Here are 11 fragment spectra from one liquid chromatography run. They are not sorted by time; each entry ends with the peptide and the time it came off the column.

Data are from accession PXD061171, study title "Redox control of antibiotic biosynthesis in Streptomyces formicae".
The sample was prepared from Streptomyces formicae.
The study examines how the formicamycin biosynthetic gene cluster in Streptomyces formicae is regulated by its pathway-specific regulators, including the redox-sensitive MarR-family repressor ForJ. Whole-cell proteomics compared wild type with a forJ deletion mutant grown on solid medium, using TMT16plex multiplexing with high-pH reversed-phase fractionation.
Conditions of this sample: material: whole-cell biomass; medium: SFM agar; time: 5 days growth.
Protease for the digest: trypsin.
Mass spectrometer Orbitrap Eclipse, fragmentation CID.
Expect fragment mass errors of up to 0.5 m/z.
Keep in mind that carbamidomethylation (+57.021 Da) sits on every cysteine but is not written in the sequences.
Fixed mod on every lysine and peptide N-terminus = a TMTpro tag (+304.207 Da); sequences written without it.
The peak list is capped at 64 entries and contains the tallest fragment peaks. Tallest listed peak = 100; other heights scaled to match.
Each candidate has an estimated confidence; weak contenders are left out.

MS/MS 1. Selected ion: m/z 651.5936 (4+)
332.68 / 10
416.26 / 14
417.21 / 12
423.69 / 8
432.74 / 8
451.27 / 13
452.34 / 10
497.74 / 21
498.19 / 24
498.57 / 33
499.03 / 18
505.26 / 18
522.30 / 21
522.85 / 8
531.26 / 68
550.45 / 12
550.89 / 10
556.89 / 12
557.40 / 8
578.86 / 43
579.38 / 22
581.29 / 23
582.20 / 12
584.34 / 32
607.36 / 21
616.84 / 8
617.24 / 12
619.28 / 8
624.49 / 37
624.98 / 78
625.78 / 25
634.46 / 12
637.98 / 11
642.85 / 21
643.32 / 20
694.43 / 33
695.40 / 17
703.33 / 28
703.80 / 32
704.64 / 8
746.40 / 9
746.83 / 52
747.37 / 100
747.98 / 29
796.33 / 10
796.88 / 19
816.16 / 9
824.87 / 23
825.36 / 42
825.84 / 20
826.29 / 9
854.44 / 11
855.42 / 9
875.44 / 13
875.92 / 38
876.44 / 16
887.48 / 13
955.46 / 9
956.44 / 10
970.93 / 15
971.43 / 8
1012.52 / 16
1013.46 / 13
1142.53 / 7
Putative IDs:
1) FELCTGVSGVHFEGDKGR	99%
Assigned peaks: 703.80: y10++, 747.37: y11++, 498.57: y11+++, 796.33: y12++, 531.26: y12+++, 825.36: y13++, 550.45: y13+++, 875.92: y14++, 584.34: y14+++, 581.29: b2, 694.43: b3, 854.44: b4, 1012.52: b6, 746.40: b11++, 970.93: b15++, 619.28: b9-H2O++, 955.46: b5 or y15++, 695.40: b3 M+1
RT (min): 71.6

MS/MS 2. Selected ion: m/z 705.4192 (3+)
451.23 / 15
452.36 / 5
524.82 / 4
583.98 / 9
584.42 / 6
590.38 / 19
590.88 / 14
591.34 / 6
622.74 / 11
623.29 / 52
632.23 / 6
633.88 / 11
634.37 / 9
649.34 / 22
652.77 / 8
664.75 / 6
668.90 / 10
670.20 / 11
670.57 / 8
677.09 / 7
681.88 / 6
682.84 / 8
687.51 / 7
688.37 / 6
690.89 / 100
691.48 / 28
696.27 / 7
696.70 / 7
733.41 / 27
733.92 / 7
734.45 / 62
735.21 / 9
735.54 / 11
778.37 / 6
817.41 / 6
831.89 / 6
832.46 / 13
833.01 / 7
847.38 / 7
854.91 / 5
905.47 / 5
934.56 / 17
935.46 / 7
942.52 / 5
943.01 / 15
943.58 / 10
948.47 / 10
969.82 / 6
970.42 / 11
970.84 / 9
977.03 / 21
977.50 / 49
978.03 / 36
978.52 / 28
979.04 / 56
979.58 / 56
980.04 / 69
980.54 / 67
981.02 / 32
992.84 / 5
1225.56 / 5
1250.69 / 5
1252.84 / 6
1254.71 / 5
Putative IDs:
1) TQDEGLKPWK	99%
Assigned peaks: 451.23: y1, 734.45: y3, 583.98: y4++, 668.90: y6++, 733.41: y7++, 854.91: y9++, 649.34: b3, 778.37: b4, 948.47: b6, 690.89: b7++, 832.46: b9++, 817.41: b5-H2O, 452.36: y1 M+1
RT (min): 65.7

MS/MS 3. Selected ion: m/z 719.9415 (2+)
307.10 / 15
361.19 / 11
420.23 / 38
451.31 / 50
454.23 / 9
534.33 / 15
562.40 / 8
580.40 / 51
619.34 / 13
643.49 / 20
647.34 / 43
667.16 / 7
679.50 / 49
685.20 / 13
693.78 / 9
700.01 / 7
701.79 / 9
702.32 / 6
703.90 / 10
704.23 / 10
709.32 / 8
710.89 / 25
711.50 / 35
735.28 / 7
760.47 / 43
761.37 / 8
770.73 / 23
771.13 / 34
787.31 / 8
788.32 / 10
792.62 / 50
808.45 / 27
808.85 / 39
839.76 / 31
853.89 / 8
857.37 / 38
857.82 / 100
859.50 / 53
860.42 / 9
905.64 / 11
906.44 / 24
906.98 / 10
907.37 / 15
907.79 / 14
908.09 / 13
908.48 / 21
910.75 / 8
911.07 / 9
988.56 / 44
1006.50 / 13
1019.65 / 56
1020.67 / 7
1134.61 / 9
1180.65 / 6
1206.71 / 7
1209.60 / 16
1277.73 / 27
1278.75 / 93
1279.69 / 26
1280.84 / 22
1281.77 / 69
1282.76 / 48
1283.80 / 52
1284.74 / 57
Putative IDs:
1) DNILVEK	99%
Assigned peaks: 451.31: y1, 580.40: y2, 679.50: y3, 792.62: y4, 905.64: y5, 1019.65: y6, 420.23: b1, 534.33: b2, 647.34: b3, 760.47: b4, 859.50: b5, 988.56: b6, 562.40: y2-H2O, 619.34: a3, 710.89: p-H2O++, 761.37: b4 M+1, 860.42: b5 M+1, 1020.67: y6 M+1
RT (min): 66.9

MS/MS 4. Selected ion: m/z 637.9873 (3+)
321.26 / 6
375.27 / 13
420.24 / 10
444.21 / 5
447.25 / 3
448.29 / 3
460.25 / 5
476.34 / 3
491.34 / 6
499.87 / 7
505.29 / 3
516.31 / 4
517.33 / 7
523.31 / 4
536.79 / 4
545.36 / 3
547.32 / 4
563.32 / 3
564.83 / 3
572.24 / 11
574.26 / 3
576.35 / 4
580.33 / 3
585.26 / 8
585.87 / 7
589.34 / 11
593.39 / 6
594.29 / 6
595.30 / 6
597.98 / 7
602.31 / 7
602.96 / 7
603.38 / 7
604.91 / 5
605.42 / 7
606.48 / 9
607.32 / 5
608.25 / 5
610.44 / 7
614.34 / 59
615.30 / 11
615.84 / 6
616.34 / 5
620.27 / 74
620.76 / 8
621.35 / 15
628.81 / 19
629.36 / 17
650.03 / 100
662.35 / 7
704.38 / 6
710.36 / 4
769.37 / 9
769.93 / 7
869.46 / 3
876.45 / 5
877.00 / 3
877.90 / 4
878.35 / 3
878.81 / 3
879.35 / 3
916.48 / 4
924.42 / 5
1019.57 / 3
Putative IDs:
1) GHDPERPDDVDTVR	99%
Assigned peaks: 375.27: y3, 589.34: y5, 704.38: y6, 916.48: y8, 536.79: y9++, 650.03: y11++, 614.34: b3, 769.37: b11++, 572.24: y5-NH3, 615.30: b3 M+1
RT (min): 36.5

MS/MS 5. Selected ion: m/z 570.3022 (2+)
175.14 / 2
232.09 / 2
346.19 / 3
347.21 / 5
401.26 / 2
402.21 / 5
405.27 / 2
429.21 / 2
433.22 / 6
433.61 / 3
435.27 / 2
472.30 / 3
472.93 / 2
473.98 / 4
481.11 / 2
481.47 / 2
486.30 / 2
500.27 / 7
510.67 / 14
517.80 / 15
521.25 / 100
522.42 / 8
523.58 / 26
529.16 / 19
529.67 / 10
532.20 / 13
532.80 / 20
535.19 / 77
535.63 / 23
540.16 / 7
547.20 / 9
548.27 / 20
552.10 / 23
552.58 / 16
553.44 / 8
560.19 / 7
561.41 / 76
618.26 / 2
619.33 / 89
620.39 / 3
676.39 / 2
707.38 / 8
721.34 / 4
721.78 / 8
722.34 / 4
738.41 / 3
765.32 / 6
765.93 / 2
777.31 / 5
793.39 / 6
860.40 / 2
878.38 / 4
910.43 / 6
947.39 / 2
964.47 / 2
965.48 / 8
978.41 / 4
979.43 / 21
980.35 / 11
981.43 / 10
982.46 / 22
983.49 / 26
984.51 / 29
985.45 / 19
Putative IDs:
1) QADGTTSR	99%
Assigned peaks: 175.14: y1, 521.25: y5, 707.38: y7, 433.22: b1, 619.33: b3, 676.39: b4, 777.31: b5, 878.38: b6, 965.48: b7, 346.19: y3-NH3, 618.26: y6-H2O, 486.30: b2-H2O, 860.40: b6-H2O, 947.39: b7-H2O, 405.27: a1, 561.41: p-H2O++, 522.42: y5 M+1, 620.39: b3 M+1
RT (min): 22.9

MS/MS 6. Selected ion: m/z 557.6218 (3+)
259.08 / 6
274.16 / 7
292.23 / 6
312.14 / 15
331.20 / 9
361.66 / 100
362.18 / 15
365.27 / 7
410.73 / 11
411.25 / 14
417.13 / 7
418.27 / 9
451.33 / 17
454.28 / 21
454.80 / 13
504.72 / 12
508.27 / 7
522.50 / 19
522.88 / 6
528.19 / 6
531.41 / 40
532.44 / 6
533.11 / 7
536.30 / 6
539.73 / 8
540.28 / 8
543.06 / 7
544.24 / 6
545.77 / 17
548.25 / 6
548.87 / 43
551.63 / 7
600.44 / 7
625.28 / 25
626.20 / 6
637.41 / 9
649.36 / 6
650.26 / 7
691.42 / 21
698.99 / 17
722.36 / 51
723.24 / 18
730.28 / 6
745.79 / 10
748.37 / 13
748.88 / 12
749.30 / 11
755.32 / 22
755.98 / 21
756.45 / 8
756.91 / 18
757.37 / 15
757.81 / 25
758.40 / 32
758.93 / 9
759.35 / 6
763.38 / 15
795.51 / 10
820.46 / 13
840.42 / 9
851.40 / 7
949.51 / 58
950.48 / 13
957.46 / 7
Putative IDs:
1) LLCEEPPTDHR	99%
Assigned peaks: 312.14: y2, 528.19: y4, 625.28: y5, 722.36: y6, 361.66: y6++, 851.40: y7, 418.27: b1, 531.41: b2, 691.42: b3, 820.46: b4, 949.51: b5, 748.88: b10++, 532.44: b2 M+1, 626.20: y5 M+1, 723.24: y6 M+1, 950.48: b5 M+1
RT (min): 56.1

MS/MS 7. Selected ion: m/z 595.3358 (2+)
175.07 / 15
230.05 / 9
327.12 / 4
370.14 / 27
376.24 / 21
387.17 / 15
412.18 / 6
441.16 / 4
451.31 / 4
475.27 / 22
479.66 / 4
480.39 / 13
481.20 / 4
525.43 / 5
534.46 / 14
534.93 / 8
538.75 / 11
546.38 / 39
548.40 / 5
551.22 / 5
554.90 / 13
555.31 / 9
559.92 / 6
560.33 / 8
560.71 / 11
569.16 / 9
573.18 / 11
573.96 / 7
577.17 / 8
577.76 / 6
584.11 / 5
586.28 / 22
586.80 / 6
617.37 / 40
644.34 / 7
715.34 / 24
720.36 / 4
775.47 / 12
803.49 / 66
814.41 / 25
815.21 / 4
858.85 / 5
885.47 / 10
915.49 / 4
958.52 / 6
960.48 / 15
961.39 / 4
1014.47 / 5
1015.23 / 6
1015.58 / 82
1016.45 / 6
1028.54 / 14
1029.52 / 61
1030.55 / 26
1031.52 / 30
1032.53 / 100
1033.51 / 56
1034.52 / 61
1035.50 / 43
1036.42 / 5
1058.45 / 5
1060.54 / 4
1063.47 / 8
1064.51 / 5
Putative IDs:
1) AVAAWPDR	99%
Assigned peaks: 175.07: y1, 387.17: y3, 573.18: y4, 644.34: y5, 715.34: y6, 814.41: y7, 376.24: b1, 475.27: b2, 546.38: b3, 617.37: b4, 803.49: b5, 1015.58: b7, 370.14: y3-NH3, 555.31: y4-H2O, 775.47: a5, 586.28: p-H2O++, 1016.45: b7 M+1
RT (min): 58.5

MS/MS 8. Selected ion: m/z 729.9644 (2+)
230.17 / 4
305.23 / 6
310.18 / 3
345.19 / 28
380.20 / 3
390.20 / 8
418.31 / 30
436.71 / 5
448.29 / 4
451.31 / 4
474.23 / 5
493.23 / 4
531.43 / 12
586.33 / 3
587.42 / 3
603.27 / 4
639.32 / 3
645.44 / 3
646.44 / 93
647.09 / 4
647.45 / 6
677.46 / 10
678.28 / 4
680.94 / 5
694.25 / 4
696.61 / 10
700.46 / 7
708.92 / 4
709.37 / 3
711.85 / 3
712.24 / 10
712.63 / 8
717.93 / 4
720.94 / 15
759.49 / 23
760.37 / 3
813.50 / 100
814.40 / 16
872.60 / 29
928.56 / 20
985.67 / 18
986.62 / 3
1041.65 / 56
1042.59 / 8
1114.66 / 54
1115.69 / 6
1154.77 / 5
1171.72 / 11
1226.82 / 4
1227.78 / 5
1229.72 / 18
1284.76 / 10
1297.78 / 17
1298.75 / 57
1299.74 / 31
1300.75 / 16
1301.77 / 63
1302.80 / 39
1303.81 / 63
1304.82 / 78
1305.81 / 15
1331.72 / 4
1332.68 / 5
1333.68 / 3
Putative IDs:
1) LLDILLEGLR	99%
Assigned peaks: 345.19: y3, 474.23: y4, 700.46: y6, 813.50: y7, 928.56: y8, 1041.65: y9, 418.31: b1, 531.43: b2, 646.44: b3, 759.49: b4, 872.60: b5, 985.67: b6, 1114.66: b7, 1171.72: b8, 1284.76: b9, 720.94: p-H2O++, 760.37: b4 M+1, 814.40: y7 M+1, 986.62: b6 M+1, 1042.59: y9 M+1, 1115.69: b7 M+1
RT (min): 114.6

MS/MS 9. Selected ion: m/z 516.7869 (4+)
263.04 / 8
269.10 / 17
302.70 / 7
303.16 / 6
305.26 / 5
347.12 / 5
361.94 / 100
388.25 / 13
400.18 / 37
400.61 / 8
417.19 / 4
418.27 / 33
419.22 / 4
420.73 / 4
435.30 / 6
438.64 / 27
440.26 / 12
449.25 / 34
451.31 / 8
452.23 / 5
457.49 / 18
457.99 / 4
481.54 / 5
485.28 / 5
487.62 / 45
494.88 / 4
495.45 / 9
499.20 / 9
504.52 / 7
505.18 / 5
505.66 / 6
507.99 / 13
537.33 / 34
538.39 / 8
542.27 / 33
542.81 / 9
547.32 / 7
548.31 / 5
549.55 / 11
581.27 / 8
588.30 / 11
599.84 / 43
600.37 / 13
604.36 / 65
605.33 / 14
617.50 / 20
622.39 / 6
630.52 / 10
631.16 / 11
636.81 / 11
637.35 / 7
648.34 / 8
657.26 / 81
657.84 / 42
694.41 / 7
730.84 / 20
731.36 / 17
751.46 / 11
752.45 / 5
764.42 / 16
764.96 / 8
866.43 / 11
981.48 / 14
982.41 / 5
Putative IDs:
1) LWFDDGGKPHQR	99%
Assigned peaks: 303.16: y2, 440.26: y3, 537.33: y4, 269.10: y4++, 485.28: y5++, 542.27: y7++, 361.94: y7+++, 599.84: y8++, 400.18: y8+++, 657.26: y9++, 438.64: y9+++, 730.84: y10++, 487.62: y10+++, 418.27: b1, 604.36: b2, 751.46: b3, 866.43: b4, 981.48: b5, 764.42: b8++, 588.30: b10+++, 648.34: y9-H2O++, 419.22: b1 M+1, 538.39: y4 M+1, 605.33: b2 M+1, 752.45: b3 M+1, 982.41: b5 M+1
RT (min): 67.2

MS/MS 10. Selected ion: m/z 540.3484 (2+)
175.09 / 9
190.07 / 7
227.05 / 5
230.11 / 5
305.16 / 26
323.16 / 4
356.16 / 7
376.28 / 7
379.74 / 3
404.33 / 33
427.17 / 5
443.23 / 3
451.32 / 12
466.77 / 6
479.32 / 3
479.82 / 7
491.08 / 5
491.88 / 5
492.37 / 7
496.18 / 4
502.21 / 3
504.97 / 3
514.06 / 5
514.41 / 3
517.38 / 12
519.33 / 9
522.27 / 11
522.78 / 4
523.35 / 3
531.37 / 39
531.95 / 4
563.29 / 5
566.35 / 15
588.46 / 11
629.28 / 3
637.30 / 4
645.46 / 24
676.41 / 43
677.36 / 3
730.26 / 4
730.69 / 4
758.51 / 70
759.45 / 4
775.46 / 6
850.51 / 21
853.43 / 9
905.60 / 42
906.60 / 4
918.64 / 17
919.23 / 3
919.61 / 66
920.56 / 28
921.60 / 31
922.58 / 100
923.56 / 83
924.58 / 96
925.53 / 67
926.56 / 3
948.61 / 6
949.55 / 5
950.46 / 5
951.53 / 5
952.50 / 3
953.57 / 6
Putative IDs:
1) VLAGIFR	99%
Assigned peaks: 175.09: y1, 492.37: y4, 563.29: y5, 676.41: y6, 404.33: b1, 517.38: b2, 588.46: b3, 645.46: b4, 758.51: b5, 905.60: b6, 305.16: y2-NH3, 376.28: a1, 531.37: p-H2O++, 677.36: y6 M+1, 759.45: b5 M+1, 906.60: b6 M+1
RT (min): 86.8

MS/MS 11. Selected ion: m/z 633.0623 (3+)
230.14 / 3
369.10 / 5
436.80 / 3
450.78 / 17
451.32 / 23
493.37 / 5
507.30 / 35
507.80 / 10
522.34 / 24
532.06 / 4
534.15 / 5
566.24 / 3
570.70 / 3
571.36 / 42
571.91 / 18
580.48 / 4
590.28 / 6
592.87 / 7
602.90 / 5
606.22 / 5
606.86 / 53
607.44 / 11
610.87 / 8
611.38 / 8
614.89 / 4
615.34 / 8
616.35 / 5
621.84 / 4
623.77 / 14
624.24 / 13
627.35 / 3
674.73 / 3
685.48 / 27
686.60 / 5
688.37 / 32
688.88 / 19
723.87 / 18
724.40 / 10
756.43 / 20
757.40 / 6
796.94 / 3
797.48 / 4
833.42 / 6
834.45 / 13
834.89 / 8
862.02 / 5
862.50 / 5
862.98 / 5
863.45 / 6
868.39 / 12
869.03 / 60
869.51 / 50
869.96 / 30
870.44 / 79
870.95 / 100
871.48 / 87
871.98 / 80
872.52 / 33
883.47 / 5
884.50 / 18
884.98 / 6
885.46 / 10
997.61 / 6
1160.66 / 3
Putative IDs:
1) KYLQAYAK	99%
Assigned peaks: 451.32: y1, 522.34: y2, 685.48: y3, 756.43: y4, 884.50: y5, 997.61: y6, 1160.66: y7, 450.78: b2++, 507.30: b3++, 571.36: b4++, 606.86: b5++, 688.37: b6++, 723.87: b7++, 883.47: b2-NH3, 686.60: y3 M+1, 757.40: y4 M+1
RT (min): 60.3